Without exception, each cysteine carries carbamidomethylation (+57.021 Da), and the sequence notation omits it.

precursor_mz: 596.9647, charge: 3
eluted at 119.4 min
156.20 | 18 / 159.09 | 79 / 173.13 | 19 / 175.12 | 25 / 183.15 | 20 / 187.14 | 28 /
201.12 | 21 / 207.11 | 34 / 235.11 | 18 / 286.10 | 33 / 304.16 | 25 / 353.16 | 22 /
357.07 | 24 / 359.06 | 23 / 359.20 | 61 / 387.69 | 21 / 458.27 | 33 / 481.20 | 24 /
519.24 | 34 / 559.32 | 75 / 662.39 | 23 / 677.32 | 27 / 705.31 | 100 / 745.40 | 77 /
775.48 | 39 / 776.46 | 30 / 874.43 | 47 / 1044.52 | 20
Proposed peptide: HSFFWPLEWTVPSR
Confidence: almost certain
Molecular formula: C88H117N21O20
Calculated monoisotopic mass: 1787.8784 Da
Bond coverage: 8 of 13
Neutral mass: 1787.872 Da
Specificity: one end was not made by the enzyme
Residues the ladder does not order: H1-F4, P6-L7, P12-S13
Ion assignments:
immonium W	159.09
int(TV-CO)	173.13
y1	175.12
int(TV)	201.12
int(SF-CO)	207.11
int(SF)	235.11
b5²⁺	353.16
y3	359.20
y4	458.27
b4	519.24
y5	559.32
a5	677.32
b5	705.31
y6	745.40
y7	874.43

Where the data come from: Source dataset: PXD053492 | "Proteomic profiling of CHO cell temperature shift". Source organism: Cricetulus griseus. The sample: strain: CHO-K1 (monoclonal antibody producing); material: cells; medium: SFM-II; treatment: temperature shift to 31 °C. The protein sample was treated with trypsin for digestion. These are HCD spectra acquired on Orbitrap Eclipse.